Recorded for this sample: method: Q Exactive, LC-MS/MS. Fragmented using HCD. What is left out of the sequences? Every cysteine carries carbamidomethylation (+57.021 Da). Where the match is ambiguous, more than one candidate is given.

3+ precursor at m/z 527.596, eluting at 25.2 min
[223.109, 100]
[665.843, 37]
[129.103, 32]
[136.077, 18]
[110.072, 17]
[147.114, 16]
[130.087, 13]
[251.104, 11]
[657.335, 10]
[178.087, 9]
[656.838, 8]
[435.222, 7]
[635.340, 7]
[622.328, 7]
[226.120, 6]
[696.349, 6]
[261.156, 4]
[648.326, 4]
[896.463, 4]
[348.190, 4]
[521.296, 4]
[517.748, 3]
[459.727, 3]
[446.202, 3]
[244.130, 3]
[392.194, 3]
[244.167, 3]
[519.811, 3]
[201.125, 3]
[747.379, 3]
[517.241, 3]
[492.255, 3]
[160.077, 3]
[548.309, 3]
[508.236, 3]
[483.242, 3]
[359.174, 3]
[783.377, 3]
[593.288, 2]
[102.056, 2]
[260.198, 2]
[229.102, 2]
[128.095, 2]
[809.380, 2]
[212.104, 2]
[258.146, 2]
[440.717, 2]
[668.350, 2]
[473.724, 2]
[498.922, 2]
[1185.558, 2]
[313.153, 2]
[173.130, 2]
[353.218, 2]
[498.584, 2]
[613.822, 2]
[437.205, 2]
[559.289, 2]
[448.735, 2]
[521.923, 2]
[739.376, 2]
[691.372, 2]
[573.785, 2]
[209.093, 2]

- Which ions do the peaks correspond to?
  y1: 147.114
y2: 261.156
y3: 348.190
y4: 435.222
y5: 548.309
y6: 635.340
y9^2+: 521.296
y11^2+: 622.328
y12^2+: 665.843
y13^2+: 747.379
y13^3+: 498.584
b2: 251.104
b7: 809.380
b8^2+: 473.724
b9^2+: 517.241
b10^2+: 573.785
y1-H2O: 129.103
y1-NH3: 130.087
y2-NH3: 244.130
y12-H2O^2+: 656.838
y12-NH3^2+: 657.335
b9-H2O^2+: 508.236
a2: 223.109
prec-NH3^3+: 521.923
internal-SL-CO: 173.130
internal-SL: 201.125
internal-SSDR: 446.202
immonium H: 110.072
immonium Y: 136.077
y13^3+ isotope: 498.922

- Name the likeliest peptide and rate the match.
  SYSSDRIHSLSSNK
Match probability: 0.99